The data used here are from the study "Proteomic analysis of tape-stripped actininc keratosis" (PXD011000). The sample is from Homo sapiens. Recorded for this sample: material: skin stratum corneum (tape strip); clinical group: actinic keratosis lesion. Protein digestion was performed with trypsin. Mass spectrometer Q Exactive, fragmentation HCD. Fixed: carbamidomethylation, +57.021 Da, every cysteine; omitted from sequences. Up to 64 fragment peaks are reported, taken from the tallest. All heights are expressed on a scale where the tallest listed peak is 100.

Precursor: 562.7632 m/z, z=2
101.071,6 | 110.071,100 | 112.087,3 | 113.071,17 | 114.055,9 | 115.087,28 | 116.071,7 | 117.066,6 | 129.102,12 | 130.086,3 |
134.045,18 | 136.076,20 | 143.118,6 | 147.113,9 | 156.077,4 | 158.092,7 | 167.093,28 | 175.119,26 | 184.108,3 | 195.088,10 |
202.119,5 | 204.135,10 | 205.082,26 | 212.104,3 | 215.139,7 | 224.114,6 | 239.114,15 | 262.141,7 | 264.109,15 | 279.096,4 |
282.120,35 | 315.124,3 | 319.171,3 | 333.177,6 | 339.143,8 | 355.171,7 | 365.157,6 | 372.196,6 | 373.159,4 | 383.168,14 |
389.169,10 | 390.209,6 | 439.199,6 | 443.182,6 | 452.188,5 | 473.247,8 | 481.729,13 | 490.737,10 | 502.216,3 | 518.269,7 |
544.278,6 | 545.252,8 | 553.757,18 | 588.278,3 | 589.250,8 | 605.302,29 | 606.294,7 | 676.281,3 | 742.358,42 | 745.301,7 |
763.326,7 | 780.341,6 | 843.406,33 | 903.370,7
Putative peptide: SGHTHSQAGSR (99%)
Modified residues: none
Formula: C43H69N19O17
Precursor error: -0.0 ppm
Backbone bonds with an ion: 8 of 10
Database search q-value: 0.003
Protein's organism: Homo sapiens
Termini: one end was not made by the enzyme
Residues whose order the peaks leave open: S1-G2, G9-S10
Fragment annotation: 110.071 (immonium H), 742.358 (y7), 282.120 (b3), 843.406 (y8), 605.302 (y6), 167.093 (internal GH-CO), 175.119 (y1), 553.757 (precursor-H2O 2+), 264.109 (b3-H2O), 239.114 (internal HT), 383.168 (b4), 481.729 (y9-H2O 2+), 195.088 (internal GH), 490.737 (y9 2+), 589.250 (b6-H2O), 158.092 (y1-NH3), 355.171 (a4), 518.269 (y5), 365.157 (b4-H2O), 372.196 (y4-H2O), 101.071 (immonium Q), 117.066 (a2), 390.209 (y4), 588.278 (y6-NH3), 319.171 (y3), 112.087 (immonium R-NH3), 502.216 (b5-H2O)